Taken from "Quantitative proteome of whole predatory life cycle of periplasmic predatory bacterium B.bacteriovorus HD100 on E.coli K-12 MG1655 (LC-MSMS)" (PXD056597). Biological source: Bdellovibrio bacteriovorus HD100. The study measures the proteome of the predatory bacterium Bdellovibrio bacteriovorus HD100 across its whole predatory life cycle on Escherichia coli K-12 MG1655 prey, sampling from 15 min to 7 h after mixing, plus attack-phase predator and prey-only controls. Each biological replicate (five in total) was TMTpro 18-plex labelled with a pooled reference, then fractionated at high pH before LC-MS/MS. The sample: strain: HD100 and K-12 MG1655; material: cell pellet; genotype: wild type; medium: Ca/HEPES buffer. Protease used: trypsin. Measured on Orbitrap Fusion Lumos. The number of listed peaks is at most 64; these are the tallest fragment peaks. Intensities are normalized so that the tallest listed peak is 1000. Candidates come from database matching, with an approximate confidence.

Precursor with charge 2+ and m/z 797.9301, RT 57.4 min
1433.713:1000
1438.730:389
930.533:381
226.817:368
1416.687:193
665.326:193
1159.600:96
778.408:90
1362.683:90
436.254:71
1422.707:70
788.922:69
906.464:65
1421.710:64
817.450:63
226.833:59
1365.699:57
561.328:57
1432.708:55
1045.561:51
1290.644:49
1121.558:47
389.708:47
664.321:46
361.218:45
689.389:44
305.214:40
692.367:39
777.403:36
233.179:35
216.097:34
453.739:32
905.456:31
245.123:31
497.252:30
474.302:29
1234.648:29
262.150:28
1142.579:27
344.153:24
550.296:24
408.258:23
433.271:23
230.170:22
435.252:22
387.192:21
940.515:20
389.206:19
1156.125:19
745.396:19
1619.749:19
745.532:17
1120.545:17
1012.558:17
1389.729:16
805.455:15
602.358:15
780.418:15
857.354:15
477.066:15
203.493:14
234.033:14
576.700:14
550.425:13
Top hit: (tmtpro)-MNDIQSQIVSR (confidence 0.99)
Modified residues: a TMTpro tag on the N-terminus; Precursor mass error: -0.8 ppm; Backbone bonds with an ion: 9 of 10; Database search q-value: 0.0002; Measured neutral mass: 1593.846 Da
Fragment assignments:
262.150,y2 +SR
361.218,y3 +V
474.302,y4 +I
602.358,y5 +Q
689.389,y6 +S
817.450,y7 +Q
930.533,y8 +I
1045.561,y9 +D
1159.600,y10 +N
436.254,b1 +(tmtpro)-M
550.296,b2 +N
665.326,b3 +D
778.408,b4 +I
906.464,b5 +Q
1121.558,b7 +SQ
1234.648,b8 +I
245.123,y2-NH3
1142.579,y10-NH3
408.258,a1
788.922,parent-H2O++
344.153,internal QSQ
305.214,whole tag